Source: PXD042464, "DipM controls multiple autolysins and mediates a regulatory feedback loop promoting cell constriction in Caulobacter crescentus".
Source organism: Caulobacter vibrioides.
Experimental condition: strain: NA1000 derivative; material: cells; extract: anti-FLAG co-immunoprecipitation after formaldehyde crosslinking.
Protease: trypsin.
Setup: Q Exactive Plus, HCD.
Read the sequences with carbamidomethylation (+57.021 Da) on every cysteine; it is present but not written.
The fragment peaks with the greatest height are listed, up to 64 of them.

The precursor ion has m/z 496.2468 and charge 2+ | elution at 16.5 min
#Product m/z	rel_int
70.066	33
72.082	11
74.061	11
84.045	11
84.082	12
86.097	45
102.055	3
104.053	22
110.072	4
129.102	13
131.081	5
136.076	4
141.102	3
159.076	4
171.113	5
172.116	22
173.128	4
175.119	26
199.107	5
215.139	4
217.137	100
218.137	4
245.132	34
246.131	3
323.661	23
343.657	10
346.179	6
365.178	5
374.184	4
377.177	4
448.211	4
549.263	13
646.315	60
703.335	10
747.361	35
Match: MITPTASDR (prob. 0.99)
Modifications: none; Calculated mass: 990.4804 Da; Cleavages seen: 6 of 8; Taxon: Caulobacter vibrioides; Neutral mass: 990.479 Da; Stretches of unproven order: M1-I2, S7-D8
Peak labels: 217.137 a2, 646.315 y6, 86.097 immonium L/I, 747.361 y7, 245.132 b2, 70.066 immonium P, 175.119 y1, 323.661 y6^2, 104.053 immonium M, 549.263 y5, 74.061 immonium T, 346.179 b3, 199.107 internal TP, 131.081 internal AS-CO, 365.178 y7-H2O^2, 171.113 internal TP-CO, 374.184 y7^2, 448.211 y4, 215.139 internal IT, 377.177 y3, 159.076 internal AS